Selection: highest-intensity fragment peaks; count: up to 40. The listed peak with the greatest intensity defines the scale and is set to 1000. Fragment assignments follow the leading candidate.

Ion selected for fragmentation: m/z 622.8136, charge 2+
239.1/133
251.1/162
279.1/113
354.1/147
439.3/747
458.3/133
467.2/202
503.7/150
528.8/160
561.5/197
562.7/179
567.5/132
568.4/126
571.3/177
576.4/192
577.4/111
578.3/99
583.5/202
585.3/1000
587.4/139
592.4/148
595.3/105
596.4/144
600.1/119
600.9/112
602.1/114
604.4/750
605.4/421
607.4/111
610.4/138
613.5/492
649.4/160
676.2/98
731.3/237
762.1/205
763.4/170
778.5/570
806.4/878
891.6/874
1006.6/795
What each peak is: 585.3 [b9^2]; 806.4 [y7]; 891.6 [b7]; 1006.6 [b8]; 439.3 [b3]; 778.5 [b6]; 613.5 [precursor-H2O^2]; 467.2 [y4]; 649.4 [b5]; 354.1 [y3]; 596.4 [y5]; 239.1 [y2]
Assignment: KFYPLEIDYG [99%]
Formula: C61H85N11O17 | Precursor error: +0.1 ppm | From protein: Poly [ADP-ribose] polymerase 1 (PARP1, P09874) | Taxon: Homo sapiens | Measured neutral mass: 1243.613 Da | Specificity: one end was not made by the enzyme

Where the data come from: Material from Homo sapiens was analysed. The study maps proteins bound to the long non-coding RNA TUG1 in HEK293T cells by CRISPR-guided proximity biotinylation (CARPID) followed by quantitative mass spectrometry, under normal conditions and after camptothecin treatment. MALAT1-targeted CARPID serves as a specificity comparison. Recorded for this sample: strain: HEK293T; material: cells; treatment: bait: MALAT1-targeting guide RNA; method: CARPID proximity labelling, LC-MS/MS. Enzyme: trypsin. The fragment scans are low resolution (about ±0.5 m/z).